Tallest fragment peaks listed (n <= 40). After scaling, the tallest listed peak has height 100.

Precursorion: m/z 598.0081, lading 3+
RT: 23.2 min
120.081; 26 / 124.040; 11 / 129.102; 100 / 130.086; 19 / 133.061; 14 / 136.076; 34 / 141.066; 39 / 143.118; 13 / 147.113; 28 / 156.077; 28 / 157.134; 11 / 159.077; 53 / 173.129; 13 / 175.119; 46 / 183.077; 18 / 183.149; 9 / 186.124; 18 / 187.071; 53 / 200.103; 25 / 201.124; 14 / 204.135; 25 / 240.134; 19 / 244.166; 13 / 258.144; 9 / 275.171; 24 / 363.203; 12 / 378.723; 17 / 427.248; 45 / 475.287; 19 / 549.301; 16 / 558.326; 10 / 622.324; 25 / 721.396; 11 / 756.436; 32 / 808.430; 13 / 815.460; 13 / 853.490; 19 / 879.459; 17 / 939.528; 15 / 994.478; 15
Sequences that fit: {"KGQGLTGPSLPPGTPTRK": "about even, 60%"}
Peaks accounted for:
ion	m/z
y1-H2O	129.10
y1-NH3	130.09
y1	147.11
b2	186.12
y7^2	378.72
y8^2	427.25
PSLPPG internal	549.30
b8-H2O	721.40
y7	756.44
b9-H2O	808.43
y8	853.49
b10	939.53

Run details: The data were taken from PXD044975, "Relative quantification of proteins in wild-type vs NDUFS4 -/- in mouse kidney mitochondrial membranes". The sample comes from Mus musculus. Sample details: material: kidney mitochondrial membranes; genotype: wild type; health: healthy; time: age 4-5 weeks. Protein cleavage by trypsin. Acquisition: HCD on Q Exactive HF.